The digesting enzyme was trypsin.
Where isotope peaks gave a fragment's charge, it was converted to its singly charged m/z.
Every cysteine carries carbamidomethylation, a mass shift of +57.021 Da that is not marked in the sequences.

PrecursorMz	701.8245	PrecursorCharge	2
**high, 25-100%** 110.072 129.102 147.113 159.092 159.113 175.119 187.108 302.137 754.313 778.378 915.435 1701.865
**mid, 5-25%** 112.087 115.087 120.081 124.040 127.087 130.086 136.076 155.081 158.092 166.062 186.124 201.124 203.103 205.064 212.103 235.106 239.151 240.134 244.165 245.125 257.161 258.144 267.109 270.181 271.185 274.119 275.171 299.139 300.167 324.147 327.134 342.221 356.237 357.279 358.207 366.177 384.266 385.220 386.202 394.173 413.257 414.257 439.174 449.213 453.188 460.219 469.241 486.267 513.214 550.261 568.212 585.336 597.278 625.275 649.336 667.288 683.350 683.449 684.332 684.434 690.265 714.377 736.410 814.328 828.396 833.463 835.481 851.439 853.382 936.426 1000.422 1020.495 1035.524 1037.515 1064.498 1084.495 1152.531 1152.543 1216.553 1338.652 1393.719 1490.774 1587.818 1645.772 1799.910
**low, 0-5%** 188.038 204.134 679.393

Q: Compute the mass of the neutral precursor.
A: The calculation (m/z − 1.00728) × 2 returns 1401.634 Da.

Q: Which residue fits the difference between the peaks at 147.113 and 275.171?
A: gap=128.058; residue=glutamine (Q); residue mass=128.059

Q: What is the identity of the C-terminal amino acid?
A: K, lysine.

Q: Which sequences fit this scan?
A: SVDWHEVM(+15.99)QQK [99%]

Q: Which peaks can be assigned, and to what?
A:
- 110.072: imm(H)
- 129.102: y1-H2O
- 130.086: y1-NH3
- 147.113: y1
- 159.092: imm(W)
- 159.113: a2
- 187.108: b2
- 257.161: y2-H2O
- 258.144: y2-NH3
- 275.171: y2
- 302.137: b3
- 366.177: internal HEV
- 385.220: y3-H2O
- 386.202: y3-NH3
- 439.174: internal DWH
- 449.213: y7-H2O++
- 453.188: internal WHE
- 486.267: y4-CH4SO
- 513.214: internal HEVM(+15.99)
- 550.261: y4
- 568.212: internal DWHE
- 585.336: y5-CH4SO
- 597.278: a5
- 625.275: b5
- 649.336: y5
- 714.377: y6-CH4SO
- 754.313: b6
- 778.378: y6
- 851.439: y7-CH4SO
- 853.382: b7
- 915.435: y7
- 936.426: b8-CH4SO
- 1000.422: b8
- 1037.515: y8-CH4SO
- 1084.495: y8-NH3
- 1152.543: y9-CH4SO
- 1216.553: y9

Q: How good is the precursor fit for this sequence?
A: Against the calculated m/z of 701.8246, the error is -0.2 ppm.

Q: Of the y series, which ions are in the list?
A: y1, y2, y4, y5, y6, y7 and y9.

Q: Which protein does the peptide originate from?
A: Uncharacterized protein LOC118272067 isoform X1 (LOC118272067, A0A9R0EUK9, Spodoptera frugiperda), residues 521 to 531 (shared; other genes: 2).

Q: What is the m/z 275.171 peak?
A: The signal at m/z 275.171 corresponds to y2, namely the last 2 residues (QK), charge 1+.